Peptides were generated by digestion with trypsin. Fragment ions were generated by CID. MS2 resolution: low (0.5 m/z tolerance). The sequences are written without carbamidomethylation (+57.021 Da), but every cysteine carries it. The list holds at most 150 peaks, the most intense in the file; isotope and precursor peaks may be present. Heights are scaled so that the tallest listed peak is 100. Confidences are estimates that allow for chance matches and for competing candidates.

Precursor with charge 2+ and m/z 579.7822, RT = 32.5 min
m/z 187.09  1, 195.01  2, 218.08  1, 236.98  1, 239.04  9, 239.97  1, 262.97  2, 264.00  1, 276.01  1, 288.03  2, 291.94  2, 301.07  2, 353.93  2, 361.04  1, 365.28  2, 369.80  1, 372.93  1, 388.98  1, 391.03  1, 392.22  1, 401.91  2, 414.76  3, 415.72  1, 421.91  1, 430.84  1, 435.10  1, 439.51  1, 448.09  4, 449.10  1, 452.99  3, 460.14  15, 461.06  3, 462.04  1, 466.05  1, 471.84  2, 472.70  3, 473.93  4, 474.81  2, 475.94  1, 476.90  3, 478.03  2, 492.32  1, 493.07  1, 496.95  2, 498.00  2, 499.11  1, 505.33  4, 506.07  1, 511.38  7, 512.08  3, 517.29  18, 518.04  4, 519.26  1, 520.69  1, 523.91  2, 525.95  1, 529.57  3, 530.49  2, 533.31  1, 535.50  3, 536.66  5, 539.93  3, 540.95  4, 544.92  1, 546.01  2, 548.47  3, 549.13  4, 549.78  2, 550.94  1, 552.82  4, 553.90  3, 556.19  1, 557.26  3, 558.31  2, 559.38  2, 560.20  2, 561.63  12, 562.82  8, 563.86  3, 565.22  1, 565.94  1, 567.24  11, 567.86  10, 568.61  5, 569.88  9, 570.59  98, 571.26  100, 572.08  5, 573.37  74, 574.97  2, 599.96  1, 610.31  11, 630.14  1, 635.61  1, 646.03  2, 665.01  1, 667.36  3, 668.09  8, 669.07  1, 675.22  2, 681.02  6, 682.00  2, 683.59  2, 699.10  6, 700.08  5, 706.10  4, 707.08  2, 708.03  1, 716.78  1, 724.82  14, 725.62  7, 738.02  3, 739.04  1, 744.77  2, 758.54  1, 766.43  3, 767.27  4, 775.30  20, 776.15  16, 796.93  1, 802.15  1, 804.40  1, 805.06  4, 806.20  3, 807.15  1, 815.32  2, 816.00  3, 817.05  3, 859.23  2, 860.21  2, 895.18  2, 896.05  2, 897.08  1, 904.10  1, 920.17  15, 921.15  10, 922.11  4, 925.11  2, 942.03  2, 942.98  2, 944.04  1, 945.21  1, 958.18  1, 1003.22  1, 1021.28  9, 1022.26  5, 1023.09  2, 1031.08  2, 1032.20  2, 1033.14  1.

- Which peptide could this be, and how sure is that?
  HTDVMDAITR (confidence 99%)

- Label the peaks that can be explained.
  - b2, 239.04
- b3, 353.93
- b4, 452.99
- y4, 460.14
- y4 13C, 461.06
- precursor-H2O(2+), 570.59
- b6-H2O, 681.02
- b6-H2O 13C, 682.00
- b6, 699.10
- y8, 920.17
- y8 13C, 921.15
- y9, 1021.28
- y9 13C, 1022.26

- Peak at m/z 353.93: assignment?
  The peak at m/z 353.93 is the ion b3, which here means the first 3 residues (HTD), charge 1+.

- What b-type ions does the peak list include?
  b2, b3, b4 and b6.

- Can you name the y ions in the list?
  y4, y8 and y9.

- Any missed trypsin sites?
  None were missed.